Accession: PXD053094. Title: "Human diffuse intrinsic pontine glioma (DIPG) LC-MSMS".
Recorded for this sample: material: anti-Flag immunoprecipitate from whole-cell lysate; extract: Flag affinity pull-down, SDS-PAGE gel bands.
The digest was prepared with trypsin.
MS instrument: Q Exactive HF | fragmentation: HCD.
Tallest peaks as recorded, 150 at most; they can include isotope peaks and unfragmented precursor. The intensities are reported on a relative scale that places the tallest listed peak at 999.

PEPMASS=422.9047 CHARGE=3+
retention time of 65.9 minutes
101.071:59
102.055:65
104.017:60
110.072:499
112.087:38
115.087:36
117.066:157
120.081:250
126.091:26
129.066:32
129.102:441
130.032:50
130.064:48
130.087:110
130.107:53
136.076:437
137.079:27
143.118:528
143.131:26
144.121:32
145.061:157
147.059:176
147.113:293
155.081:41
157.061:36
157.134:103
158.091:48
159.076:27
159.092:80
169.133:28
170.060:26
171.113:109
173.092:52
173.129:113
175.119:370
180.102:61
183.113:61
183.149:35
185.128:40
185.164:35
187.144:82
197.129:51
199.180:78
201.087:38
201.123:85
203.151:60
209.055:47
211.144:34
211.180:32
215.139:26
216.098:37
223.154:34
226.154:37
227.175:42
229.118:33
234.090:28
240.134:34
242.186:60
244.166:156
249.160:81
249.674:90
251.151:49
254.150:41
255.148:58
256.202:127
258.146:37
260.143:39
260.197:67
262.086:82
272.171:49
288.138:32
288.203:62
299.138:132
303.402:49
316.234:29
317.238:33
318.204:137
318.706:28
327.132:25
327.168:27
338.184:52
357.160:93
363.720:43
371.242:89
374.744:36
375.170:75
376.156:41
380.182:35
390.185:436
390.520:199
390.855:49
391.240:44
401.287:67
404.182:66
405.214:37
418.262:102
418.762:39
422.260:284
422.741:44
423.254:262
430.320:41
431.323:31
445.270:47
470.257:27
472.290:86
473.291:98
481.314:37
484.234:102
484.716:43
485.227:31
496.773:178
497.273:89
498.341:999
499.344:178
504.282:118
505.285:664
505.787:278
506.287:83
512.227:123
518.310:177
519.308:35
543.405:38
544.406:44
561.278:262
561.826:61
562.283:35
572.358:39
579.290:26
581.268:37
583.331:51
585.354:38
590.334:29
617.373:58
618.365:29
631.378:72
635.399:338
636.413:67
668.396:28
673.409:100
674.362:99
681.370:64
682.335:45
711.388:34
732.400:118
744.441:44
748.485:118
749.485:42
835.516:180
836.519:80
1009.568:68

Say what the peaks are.
y1 +R (175.119) | y2 +L (288.203) | y3 +L (401.287) | y4 +P (498.341) | y4²⁺ (249.674) | y5 +H (635.399) | y5²⁺ (318.204) | y6 +L (748.485) | y6²⁺ (374.744) | y7 +S (835.516) | y7²⁺ (418.262) | y8 +C[Propionamide] (1009.568) | y8²⁺ (505.285) | y9²⁺ +I (561.826) | y10²⁺ +G (590.334) | b2 +SG (145.061) | b3 +I (258.146) | y1-NH3 (158.091) | y4-NH3 (481.314) | y8-NH3²⁺ (496.773) | b3-H2O (240.134) | a2 (117.066) | int(SLH) (338.184) | int(IC[Propionamide]S-H2O) (357.160) | int(IC[Propionamide]S) (375.170) | int(C[Propionamide]SLH) (512.227) | immonium H (110.072) | immonium R-NH3 (112.087) | y5²⁺ 13C (318.706) | y7²⁺ 13C (418.762) | y8-NH3²⁺ 13C (497.273) | y4 13C (499.344) | y8²⁺ 13C (505.787) | y8²⁺ 13C2 (506.287) | y6 13C (749.485) | y7 13C (836.519)

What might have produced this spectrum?
SGIC[Propionamide]SLHPLLR - very strong, 99%

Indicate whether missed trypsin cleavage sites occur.
None.

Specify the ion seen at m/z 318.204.
m/z: 318.204 | Ion: y5²⁺ | Description: the last 5 residues (HPLLR), charge 2+